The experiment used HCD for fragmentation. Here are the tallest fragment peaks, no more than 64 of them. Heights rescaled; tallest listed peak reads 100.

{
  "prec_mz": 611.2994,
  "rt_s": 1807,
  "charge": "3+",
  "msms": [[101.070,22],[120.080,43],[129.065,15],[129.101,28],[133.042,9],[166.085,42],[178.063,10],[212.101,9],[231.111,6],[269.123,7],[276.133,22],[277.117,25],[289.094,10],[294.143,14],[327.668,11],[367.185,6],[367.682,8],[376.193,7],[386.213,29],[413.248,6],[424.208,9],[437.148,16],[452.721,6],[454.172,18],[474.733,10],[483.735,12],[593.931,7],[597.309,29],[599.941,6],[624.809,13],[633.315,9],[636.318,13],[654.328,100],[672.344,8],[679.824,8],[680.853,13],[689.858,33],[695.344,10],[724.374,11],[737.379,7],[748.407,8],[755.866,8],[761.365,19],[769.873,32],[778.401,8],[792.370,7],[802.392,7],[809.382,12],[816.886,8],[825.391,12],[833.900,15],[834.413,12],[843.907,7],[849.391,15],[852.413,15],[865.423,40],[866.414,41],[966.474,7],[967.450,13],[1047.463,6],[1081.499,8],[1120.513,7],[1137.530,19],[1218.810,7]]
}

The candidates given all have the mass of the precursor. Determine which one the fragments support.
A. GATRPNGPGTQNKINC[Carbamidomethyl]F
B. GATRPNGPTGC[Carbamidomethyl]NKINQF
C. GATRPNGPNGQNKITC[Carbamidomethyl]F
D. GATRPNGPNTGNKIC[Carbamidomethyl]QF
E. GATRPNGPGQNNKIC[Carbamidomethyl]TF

GATRPNGPNTGNKIC[Carbamidomethyl]QF, labeled D.

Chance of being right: 0.99
Peak assignments: b7 654.328, immonium F 120.080, y1 166.085, y7 866.414, b9 865.423, b14^2+ 689.858, b15^2+ 769.873, b6 597.309, b4 386.213, y2-NH3 277.117, a2 101.070, y2-H2O 276.133, b12 1137.530, b15-NH3^2+ 761.365, y3 454.172, y3-NH3 437.148, b16^2+ 833.900, b2 129.065, y15^2+ 852.413, y7-NH3 849.391, y2 294.143, y8 967.450, b13-NH3^2+ 624.809, b7-H2O 636.318, b14-H2O^2+ 680.853, b16-NH3^2+ 825.391, b10^2+ 483.735, y6 809.382, b7^2+ 327.668, int. C[Carbamidomethyl]Q 289.094, y5 695.344, b10-H2O^2+ 474.733, immonium C(cam) 133.042, b9-H2O^2+ 424.208, b3-H2O 212.101, b13^2+ 633.315, y9 1081.499, b8-NH3^2+ 367.682, b8^2+ 376.193, y15-NH3^2+ 843.907, b12-NH3 1120.513, int. PNG 269.123, y6-NH3 792.370, b10 966.474, int. GNKI 413.248, b8-H2O^2+ 367.185